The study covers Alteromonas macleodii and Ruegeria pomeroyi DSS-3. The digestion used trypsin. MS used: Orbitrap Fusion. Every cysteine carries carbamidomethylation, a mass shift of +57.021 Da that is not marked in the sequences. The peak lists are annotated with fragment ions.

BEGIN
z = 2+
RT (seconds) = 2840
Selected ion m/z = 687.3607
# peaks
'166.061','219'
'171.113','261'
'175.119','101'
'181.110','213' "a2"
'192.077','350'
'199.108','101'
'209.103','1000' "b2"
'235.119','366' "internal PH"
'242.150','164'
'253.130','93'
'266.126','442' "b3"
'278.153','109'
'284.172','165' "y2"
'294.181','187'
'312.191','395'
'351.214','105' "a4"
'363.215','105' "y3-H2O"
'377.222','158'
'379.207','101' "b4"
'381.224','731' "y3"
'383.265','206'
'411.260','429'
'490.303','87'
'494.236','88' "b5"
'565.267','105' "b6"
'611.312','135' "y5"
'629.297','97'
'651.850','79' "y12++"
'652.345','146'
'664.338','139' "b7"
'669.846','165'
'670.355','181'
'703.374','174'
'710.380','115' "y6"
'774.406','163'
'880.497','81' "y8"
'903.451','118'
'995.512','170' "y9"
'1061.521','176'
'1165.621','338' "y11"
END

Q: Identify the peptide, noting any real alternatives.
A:
- AHGIDAVVTEPHK (99%)
Probably co-isolated: VAAAGTEAGAVETAR (2+, m/z 687.35): b2 171.113, y1 175.119, b3 242.150, y7 703.374, y8 774.406, y9 903.451, y11 1061.521